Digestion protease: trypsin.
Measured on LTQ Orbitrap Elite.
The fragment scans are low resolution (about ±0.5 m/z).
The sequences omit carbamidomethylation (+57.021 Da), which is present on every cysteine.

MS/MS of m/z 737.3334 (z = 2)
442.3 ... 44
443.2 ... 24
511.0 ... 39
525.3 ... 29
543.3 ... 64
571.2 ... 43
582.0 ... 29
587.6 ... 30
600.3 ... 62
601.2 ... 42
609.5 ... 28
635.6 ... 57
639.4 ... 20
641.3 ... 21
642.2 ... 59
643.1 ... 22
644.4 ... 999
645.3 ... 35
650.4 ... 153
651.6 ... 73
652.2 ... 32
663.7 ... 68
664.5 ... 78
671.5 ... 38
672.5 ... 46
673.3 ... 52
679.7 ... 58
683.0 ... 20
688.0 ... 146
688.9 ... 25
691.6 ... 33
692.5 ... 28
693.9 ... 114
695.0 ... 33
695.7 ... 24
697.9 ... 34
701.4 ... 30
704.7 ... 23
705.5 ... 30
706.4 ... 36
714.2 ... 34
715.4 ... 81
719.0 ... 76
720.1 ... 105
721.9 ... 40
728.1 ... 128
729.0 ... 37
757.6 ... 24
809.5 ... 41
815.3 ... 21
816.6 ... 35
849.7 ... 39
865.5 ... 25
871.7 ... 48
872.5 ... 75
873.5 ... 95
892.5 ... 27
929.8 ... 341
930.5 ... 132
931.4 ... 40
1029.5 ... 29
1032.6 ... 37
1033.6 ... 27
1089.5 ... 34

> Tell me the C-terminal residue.
Arginine, i.e. R.

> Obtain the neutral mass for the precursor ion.
(m/z − 1.00728) × 2 = 1472.652 Da.

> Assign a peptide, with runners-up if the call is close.
VSPTGCDDAEPVAR - 0.99

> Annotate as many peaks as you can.
644.4 y12++, 688.0 y13++, 728.1 p-H2O++, 872.5 y8, 571.2 y5, 1089.5 y10

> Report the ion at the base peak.
m/z 644.4 is y12++: the last 12 residues (PTGCDDAEPVAR), charge 2+.